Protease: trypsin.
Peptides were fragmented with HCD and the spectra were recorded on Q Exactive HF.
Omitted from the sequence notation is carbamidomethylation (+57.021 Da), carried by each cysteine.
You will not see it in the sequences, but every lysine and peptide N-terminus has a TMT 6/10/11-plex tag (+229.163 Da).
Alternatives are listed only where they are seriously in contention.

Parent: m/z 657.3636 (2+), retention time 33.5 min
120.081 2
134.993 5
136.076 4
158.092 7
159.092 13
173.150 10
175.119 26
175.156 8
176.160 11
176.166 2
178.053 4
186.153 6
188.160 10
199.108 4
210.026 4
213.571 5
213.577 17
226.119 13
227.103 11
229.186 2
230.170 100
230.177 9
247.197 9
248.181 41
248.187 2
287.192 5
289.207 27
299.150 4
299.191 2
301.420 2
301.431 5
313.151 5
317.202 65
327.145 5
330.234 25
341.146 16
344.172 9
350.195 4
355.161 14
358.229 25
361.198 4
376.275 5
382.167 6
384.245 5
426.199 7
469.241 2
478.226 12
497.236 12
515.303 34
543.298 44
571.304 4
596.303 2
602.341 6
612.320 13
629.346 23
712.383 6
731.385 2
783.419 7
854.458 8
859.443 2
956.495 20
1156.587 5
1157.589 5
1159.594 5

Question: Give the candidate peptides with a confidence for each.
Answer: QPQEAAVWR
How sure: secure
Could also be: none

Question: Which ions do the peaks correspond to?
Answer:
- y1-NH3, 158.092
- imm(W), 159.092
- y1, 175.119
- cleaved tag, 230.170
- a1, 330.234
- y2-NH3, 344.172
- PQE internal, 355.161
- b1, 358.229
- y2, 361.198
- PQEA internal, 426.199
- PQEAA internal, 497.236
- PQEAAV internal, 596.303
- y5, 602.341
- b4, 712.383
- y6, 731.385
- b5, 783.419
- b6, 854.458
- y7, 859.443
- y8, 956.495

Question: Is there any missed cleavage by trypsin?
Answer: Zero.

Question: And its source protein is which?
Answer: Prenylcysteine oxidase 1-like (Pcyox1l, Q8C7K6), residues 388 to 396.